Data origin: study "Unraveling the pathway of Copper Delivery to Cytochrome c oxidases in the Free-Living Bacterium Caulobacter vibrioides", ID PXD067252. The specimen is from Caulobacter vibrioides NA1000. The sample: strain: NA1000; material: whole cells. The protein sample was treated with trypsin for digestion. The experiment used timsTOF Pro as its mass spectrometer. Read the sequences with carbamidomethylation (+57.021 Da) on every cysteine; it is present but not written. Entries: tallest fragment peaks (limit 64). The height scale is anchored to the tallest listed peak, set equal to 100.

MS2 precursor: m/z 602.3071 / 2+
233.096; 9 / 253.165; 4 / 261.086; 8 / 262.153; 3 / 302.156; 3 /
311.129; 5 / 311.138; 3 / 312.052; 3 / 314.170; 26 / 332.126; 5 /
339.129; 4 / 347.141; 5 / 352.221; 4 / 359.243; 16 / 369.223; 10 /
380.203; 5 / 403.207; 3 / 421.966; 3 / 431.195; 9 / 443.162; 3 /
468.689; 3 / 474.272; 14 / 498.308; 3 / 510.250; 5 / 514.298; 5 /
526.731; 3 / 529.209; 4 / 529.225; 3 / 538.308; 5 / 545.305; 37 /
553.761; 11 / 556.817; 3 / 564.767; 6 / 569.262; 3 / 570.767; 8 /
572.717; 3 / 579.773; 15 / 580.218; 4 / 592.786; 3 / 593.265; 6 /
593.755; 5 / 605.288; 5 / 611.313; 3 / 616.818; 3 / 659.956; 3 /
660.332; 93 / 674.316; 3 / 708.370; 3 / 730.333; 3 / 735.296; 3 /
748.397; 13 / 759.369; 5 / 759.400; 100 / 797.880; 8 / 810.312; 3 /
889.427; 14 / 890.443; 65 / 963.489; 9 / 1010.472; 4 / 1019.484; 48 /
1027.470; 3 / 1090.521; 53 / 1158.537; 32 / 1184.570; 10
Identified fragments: 314.170: b3, 332.126: int AEM, 359.243: y3, 380.203: y7^2+, 431.195: int AEMV, 474.272: y4, 510.250: y9^2+, 545.305: y5, 660.332: y6, 730.333: b7, 759.400: y7, 890.443: y8, 1019.484: y9, 1090.521: y10
Assignment: IAEMVDADIAR
Probability: 99%
Elemental formula: C50H86N14O18S
Calculated mass: 1202.5965 Da
Precursor mass error: +2.6 ppm
Matched intensity: 63%
Bonds covered: 8 of 10
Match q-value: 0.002
Source protein: GDP-mannose 4,6-dehydratase (gmd, O85352)
Position in protein: 311-321
Species: Caulobacter vibrioides
Peptide ends: one end was not made by the enzyme
Order not fixed by the main ion series: I9-R11